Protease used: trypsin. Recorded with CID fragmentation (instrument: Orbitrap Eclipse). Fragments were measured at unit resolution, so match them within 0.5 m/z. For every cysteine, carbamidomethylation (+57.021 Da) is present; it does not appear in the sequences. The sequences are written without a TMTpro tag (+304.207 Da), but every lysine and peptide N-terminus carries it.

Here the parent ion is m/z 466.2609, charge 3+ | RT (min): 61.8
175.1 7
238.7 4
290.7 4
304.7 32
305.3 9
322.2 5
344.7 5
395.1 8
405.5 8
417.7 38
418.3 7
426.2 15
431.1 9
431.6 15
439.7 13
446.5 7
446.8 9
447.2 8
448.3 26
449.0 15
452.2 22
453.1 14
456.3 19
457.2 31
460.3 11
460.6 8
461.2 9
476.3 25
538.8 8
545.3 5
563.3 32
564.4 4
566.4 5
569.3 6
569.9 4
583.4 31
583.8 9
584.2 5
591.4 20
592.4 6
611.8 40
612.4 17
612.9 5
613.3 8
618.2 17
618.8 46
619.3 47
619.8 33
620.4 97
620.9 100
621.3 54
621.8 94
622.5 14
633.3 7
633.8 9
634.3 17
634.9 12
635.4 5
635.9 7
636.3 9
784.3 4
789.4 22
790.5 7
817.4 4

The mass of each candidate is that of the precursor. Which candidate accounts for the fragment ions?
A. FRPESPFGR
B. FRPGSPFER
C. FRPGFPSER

A fits best.

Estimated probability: 0.99
Marked peaks: [(611.8, "b_8++"), (417.7, "b_4++"), (304.7, "b_2++"), (563.3, "y_5+"), (583.4, "b_7++"), (476.3, "y_4+"), (452.2, "b_1+"), (789.4, "y_7+"), (591.4, "b_2-NH3+"), (460.3, "precursor-H2O+++"), (395.1, "y_7++"), (790.5, "y_7+ 13C"), (175.1, "y_1+"), (592.4, "b_2-NH3+ 13C"), (545.3, "y_5-H2O+"), (238.7, "y_4++"), (564.4, "y_5+ 13C")]